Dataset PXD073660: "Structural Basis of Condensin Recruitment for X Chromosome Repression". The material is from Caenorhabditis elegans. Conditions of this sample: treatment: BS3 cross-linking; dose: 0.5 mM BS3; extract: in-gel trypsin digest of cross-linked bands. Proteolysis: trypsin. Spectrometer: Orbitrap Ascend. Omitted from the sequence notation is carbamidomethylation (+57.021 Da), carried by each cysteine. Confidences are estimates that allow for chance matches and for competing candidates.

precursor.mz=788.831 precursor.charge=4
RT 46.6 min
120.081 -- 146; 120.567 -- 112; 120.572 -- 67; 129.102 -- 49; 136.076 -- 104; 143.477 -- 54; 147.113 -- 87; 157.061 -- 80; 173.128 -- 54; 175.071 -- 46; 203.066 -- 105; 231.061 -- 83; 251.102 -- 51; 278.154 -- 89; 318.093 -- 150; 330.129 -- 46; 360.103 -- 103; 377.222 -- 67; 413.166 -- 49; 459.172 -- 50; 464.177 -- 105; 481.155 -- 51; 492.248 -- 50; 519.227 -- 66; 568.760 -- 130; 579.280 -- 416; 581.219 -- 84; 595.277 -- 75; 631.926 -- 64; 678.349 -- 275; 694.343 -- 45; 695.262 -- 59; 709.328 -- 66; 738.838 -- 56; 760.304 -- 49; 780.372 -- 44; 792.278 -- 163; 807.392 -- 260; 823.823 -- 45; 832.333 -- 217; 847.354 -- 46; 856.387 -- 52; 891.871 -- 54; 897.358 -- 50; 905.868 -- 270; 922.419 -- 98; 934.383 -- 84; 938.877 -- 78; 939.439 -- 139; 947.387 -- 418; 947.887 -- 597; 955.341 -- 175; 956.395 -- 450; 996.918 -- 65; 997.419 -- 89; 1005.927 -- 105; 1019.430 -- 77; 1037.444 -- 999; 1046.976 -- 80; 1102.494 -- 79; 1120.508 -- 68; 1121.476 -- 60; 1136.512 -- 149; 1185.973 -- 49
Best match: unknown